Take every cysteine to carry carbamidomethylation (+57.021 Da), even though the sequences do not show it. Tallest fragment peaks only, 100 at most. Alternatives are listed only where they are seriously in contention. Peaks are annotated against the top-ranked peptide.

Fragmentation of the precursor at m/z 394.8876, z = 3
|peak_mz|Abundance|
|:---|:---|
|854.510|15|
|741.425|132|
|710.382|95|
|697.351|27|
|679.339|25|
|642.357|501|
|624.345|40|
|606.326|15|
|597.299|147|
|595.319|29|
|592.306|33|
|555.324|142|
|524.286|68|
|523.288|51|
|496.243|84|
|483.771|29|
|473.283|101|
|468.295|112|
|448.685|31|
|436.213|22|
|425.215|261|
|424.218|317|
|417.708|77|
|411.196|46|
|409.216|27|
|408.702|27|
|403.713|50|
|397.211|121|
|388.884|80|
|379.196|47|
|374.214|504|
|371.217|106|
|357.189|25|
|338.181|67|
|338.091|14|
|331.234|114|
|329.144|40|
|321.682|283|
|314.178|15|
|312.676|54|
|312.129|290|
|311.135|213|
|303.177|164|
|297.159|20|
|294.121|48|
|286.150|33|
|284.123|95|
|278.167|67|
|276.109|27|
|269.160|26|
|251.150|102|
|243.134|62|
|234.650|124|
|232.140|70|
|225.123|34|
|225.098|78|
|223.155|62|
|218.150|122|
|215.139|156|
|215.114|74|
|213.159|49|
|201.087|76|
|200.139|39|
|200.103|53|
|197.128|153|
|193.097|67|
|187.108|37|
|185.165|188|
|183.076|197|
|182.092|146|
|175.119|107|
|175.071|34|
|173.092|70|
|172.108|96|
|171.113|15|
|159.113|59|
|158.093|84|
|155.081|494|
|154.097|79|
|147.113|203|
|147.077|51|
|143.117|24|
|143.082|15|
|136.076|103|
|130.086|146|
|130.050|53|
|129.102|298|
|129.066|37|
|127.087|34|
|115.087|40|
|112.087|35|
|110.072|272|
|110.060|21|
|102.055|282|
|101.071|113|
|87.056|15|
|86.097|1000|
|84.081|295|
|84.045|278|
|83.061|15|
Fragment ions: 147.11 (y1 +K), 218.15 (y2 +A), 331.23 (y3 +I), 468.30 (y4 +H), 234.65 (y4^2), 555.32 (y5 +S), 278.17 (y5^2), 642.36 (y6 +S), 321.68 (y6^2), 741.43 (y7 +V), 371.22 (y7^2), 854.51 (y8 +L), 200.10 (b2 +QA), 329.14 (b3 +E), 129.10 (y1-H2O), 130.09 (y1-NH3), 200.14 (y2-H2O), 269.16 (y5-H2O^2), 624.35 (y6-H2O), 312.68 (y6-H2O^2), 483.77 (y9-NH3^2), 182.09 (b2-H2O), 183.08 (b2-NH3), 311.14 (b3-H2O), 424.22 (b4-H2O), 523.29 (b5-H2O), 697.35 (b7-H2O), 417.71 (b8-H2O^2), 101.07 (a1), 172.11 (a2), 388.88 (prec-H2O^3), 147.08 (int(SS-CO)), 159.11 (int(VS-CO)), 173.09 (int(AE-CO)), 175.07 (int(SS)), 185.17 (int(LV-CO)), 187.11 (int(VS)), 201.09 (int(AE)), 213.16 (int(LV)), 215.14 (int(EL-CO)), 223.16 (int(HI-CO)), 225.10 (int(SH)), 225.12 (int(EL-H2O)), 243.13 (int(EL)), 251.15 (int(HI)), 294.12 (int(SSH-H2O)), 312.13 (int(SSH)), 338.18 (int(SHI)), 409.22 (int(SHIA)), 411.20 (int(VSSH)), 425.22 (int(SSHI)), 84.05 (Imm-E-H2O), 84.08 (Imm-K-NH3), 86.10 (Imm-L/I), 102.06 (Imm-E), 110.07 (Imm-H)
Best hit: QAELVSSHIAK
Reliability: very strong, 99%
Chemical formula: C51H87N15O17; Mass error: +0.5 ppm; Explained intensity: 70%; Cleavages seen: 9 of 10; Observed mass: 1181.641 Da; Order not shown by the fragments: Q1-A2
Apparently also in the isolation window: NAKPADLVAAGR (3+, m/z 394.89): 175.12 (y1), 232.14 (y2), 303.18 (y3), 374.21 (y4), 473.28 (y5), 597.30 (b6), 710.38 (b7)

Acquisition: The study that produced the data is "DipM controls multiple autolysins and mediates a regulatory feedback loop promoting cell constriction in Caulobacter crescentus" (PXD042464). Biological source: Caulobacter vibrioides. Sample conditions: strain: NA1000 derivative; material: cells; extract: anti-FLAG co-immunoprecipitation after formaldehyde crosslinking. Peptides were produced with trypsin as the protease. The fragmentation method was HCD, and the measurements were made on Q Exactive Plus.